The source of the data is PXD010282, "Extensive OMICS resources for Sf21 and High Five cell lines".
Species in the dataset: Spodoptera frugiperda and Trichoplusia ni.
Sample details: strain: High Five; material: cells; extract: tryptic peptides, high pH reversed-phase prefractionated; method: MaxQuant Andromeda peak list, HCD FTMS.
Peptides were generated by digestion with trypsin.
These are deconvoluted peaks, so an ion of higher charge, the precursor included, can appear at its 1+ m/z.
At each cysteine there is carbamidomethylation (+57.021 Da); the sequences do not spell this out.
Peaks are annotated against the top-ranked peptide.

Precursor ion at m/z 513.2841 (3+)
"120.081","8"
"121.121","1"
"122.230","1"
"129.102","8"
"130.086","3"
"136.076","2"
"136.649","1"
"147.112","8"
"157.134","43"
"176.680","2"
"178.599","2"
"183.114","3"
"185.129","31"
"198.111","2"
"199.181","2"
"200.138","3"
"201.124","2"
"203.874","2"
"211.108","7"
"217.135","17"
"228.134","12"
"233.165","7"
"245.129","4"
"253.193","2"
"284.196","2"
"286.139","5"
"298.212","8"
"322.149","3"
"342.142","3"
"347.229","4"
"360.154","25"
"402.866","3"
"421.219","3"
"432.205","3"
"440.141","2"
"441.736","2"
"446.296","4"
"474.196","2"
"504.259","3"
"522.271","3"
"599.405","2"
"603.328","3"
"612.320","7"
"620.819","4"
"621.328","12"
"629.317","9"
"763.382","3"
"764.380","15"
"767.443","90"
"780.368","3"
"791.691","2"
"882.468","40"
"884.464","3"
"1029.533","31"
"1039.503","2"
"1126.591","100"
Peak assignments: y10 (1126.591); y7 (767.443); a2 (157.134); y8 (882.468); y9 (1029.533); b2 (185.129); int(PFD) (360.154); int(PF-CO) (217.135); int(IN) (228.134); y1 (147.112); Imm-F (120.081); b3 (298.212); y1-H2O (129.102); y11++ (620.819); int(PF) (245.129); y4 (446.296); y3 (347.229); int(PSHVT) (522.271); y1-NH3 (130.086); int(VT-H2O) (183.114); int(IN-CO) (200.138); int(PSHV) (421.219); int(PSH) (322.149); y8++ (441.736); int(NPFD) (474.196); int(VT) (201.124)
Assignment: ALINPFDPSHVTVK (high, 99%)
Precursor mass error: +0.3 ppm; Cleavages seen: 9 of 13; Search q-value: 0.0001; Neutral mass: 1536.830 Da; Order not fixed by the main ion series: A1-L2, P8-H10, T12-V13